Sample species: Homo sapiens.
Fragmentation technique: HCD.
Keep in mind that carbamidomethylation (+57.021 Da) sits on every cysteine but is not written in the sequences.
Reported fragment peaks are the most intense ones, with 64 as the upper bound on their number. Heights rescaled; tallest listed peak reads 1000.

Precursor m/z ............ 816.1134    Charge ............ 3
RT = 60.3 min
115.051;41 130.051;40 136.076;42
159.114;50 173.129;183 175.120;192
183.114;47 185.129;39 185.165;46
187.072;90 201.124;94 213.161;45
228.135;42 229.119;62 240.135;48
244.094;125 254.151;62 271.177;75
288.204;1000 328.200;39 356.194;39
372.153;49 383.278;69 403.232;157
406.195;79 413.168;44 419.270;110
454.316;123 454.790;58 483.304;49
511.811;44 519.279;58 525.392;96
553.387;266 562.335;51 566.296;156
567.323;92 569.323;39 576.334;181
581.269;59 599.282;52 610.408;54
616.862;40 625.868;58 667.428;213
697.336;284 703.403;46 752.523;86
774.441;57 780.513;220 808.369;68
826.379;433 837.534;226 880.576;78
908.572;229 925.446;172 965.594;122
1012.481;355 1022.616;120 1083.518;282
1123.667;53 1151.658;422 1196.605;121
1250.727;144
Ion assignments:
ion	m/z
int(GG)	115.05
imm. Y	136.08
y1	175.12
int(LA)	185.13
int(VL-CO)	185.17
int(GE)	187.07
int(EV-CO)	201.12
int(VL)	213.16
int(AVG)	228.14
int(EV)	229.12
int(GGE)	244.09
y2-NH3	271.18
y2	288.20
b3	383.28
y3	403.23
b9 2+	419.27
b4	454.32
b10 2+	454.79
b11 2+	483.30
b12 2+	511.81
a5	525.39
b5	553.39
y4	566.30
b13-H2O 2+	567.32
b13 2+	576.33
b6	610.41
b14-H2O 2+	616.86
b14 2+	625.87
b7	667.43
y5	697.34
a8	752.52
b8	780.51
y6-H2O	808.37
y6	826.38
b9	837.53
a10	880.58
b10	908.57
y7	925.45
b11	965.59
y8	1012.48
b12	1022.62
y9	1083.52
a13	1123.67
b13	1151.66
y10	1196.61
b14	1250.73
Call: RLLAVGGLGAGGEVLASVEMYDLR
ID confidence: very high, 99%
Theoretical neutral mass: 2445.3050 Da | Matched intensity: 87% | Protein match: Kelch-like protein 34 (KLHL34, Q8N239) | Position in protein: 426-449 | Taxon: Homo sapiens | Precursor neutral mass: 2445.318 Da